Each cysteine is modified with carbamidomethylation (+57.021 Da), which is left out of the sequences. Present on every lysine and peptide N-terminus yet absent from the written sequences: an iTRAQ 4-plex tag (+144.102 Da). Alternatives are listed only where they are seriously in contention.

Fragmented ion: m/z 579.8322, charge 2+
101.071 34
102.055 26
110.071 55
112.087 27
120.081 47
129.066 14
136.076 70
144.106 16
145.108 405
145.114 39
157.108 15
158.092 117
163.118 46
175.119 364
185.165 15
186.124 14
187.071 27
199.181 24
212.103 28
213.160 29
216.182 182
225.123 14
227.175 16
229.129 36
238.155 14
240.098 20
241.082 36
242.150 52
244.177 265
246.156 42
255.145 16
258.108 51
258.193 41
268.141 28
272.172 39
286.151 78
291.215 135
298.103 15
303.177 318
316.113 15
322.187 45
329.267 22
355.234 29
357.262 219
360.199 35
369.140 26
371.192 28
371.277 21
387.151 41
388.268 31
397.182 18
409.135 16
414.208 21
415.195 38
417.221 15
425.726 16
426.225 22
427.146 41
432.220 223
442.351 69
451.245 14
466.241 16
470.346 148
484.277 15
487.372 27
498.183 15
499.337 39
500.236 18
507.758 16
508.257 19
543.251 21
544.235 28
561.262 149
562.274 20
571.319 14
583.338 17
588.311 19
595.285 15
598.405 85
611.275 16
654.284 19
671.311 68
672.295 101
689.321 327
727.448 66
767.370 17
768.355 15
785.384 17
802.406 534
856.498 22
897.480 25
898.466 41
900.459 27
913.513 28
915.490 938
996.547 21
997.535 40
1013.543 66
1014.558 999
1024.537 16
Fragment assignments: 175.119 [y1+ +R], 246.156 [y2+ +A], 303.177 [y3+ +G], 432.220 [y4+ +E], 561.262 [y5+ +E], 689.321 [y6+ +Q], 802.406 [y7+ +L], 915.490 [y8+ +L], 244.177 [b1+ +V], 357.262 [b2+ +L], 470.346 [b3+ +L], 598.405 [b4+ +Q], 727.448 [b5+ +E], 856.498 [b6+ +E], 913.513 [b7+ +G], 157.108 [y1-H2O+], 158.092 [y1-NH3+], 229.129 [y2-NH3+], 286.151 [y3-NH3+], 414.208 [y4-H2O+], 415.195 [y4-NH3+], 543.251 [y5-H2O+], 544.235 [y5-NH3+], 671.311 [y6-H2O+], 672.295 [y6-NH3+], 785.384 [y7-NH3+], 897.480 [y8-H2O+], 898.466 [y8-NH3+], 216.182 [a1+], 329.267 [a2+], 442.351 [a3+], 571.319 [precursor-NH3++], 129.066 [int(GA)], 187.071 [int(EG)], 199.181 [int(LL-CO)], 227.175 [int(LL)], 240.098 [int(QE-H2O)], 242.150 [int(LQ)], 258.108 [int(QE)], 298.103 [int(EEG-H2O)], 316.113 [int(EEG)], 355.234 [int(LLQ)], 369.140 [int(QEE-H2O)], 371.192 [int(LQE)], 387.151 [int(QEE)], 484.277 [int(LLQE)], 500.236 [int(LQEE)], 101.071 [Q immonium], 102.055 [E immonium], 112.087 [R-NH3 immonium], 145.108 [intact tag]
Peptide: VLLQEEGAR (high, 99%)
Modifications: only the fixed ones | Chemical formula: C47[13C]3H87N14[15N]O16 | Precursor error: -2.4 ppm | Protein match: Desmoplakin (Dsp, E9Q557) | Measured neutral mass: 1157.650 Da | Order not shown by the fragments: none

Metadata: Species of origin: Mus musculus. The sample: material: sperm; itraq mix: Cmtm4 knockout and wild type. Cleaved with trypsin. Run on Q Exactive.